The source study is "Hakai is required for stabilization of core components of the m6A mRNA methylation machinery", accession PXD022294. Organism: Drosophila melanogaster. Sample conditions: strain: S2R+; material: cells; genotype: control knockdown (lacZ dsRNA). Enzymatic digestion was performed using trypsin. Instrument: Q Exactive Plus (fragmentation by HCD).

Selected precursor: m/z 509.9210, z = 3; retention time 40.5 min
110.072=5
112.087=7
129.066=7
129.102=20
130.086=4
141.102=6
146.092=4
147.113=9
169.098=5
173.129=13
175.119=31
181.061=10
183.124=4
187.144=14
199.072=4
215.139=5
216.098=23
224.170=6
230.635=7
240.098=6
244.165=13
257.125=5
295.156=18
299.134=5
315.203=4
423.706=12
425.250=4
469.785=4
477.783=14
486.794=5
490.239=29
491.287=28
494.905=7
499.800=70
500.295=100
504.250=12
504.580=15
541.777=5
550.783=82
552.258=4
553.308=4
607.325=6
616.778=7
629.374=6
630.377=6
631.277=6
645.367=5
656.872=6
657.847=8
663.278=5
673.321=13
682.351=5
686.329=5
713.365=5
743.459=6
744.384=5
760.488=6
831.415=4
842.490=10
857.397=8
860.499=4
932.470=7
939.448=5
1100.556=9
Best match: (+26)-RLEQEQEERER (prob. 75%)
Neutral mass: 1526.741 Da
Peaks accounted for:
175.119,y1+
295.156,y4++
504.580,precursor-NH3+++ isotope
673.321,y10++
504.250,precursor-NH3+++
423.706,y6++
230.635,y3++
616.778,y9++
112.087,imm R-NH3
682.351,b5+
939.448,b7+
425.250,b3+
553.308,b4+
552.258,y8++
183.124,b1+